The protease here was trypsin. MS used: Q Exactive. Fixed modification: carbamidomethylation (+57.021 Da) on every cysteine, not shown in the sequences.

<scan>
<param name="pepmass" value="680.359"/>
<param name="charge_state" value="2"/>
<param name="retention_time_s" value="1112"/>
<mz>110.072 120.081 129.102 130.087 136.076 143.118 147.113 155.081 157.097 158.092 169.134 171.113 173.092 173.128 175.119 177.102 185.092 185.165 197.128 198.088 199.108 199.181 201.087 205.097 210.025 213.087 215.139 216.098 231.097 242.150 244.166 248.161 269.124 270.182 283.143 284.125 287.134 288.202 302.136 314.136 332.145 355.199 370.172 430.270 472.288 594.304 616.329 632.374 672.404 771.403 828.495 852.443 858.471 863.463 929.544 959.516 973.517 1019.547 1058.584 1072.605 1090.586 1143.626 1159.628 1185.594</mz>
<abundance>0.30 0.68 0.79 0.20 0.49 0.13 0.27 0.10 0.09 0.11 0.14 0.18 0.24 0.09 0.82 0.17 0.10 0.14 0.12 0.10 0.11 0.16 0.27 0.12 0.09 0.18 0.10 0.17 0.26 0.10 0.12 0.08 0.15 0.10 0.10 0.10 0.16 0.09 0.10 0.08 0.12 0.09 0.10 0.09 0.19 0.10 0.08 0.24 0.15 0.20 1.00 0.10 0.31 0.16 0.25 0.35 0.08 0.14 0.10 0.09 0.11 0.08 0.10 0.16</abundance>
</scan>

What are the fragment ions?
y1-NH3 = 158.09; a2 = 173.09; y1 = 175.12; b2 = 201.09; b3-H2O = 284.13; y2 = 288.20; b3 = 302.14; int. TET-H2O = 314.14; int. TET = 332.15; int. PVSA = 355.20; y6 = 632.37; y8 = 828.50; y9 = 929.54; y10 = 1058.58; y11 = 1159.63; b12 = 1185.59

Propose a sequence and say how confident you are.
{"AETETPVSAVSIR": 0.99}

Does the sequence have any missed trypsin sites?
No site was missed.

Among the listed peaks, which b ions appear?
b2, b3 and b12.

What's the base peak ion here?
The ion observed at m/z 828.495 is y8. It represents the last 8 residues (PVSAVSIR), charge 1+.